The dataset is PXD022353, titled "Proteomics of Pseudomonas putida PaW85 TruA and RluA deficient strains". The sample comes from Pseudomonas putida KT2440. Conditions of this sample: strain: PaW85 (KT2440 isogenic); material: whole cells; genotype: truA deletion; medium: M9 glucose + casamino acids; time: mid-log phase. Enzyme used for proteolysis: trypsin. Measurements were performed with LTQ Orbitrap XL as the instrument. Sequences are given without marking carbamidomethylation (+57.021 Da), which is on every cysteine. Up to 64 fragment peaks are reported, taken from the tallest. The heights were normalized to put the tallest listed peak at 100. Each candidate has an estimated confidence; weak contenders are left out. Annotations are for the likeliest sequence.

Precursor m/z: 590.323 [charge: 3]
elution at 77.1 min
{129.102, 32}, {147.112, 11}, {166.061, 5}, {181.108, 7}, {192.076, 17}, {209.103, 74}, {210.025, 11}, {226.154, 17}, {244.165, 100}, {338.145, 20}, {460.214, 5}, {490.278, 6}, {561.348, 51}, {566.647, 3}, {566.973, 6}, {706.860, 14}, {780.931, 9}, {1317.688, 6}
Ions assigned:
147.112 y1
244.165 y2
780.931 y14^2
566.647 y15^3
209.103 b2
338.145 b3
706.860 b13^2
129.102 y1-H2O
226.154 y2-H2O
181.108 a2
Sequence: AHEAGDKVKVDYVIPK
Match confidence: 90%
Could also be: -
Modified residues: none | Formula: C80H129N21O24 | Monoisotopic mass: 1767.9519 Da | Explained intensity: 73% | Cleavages seen: 6 of 15 | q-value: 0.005 | Organism: Pseudomonas putida | Precursor neutral mass: 1767.947 Da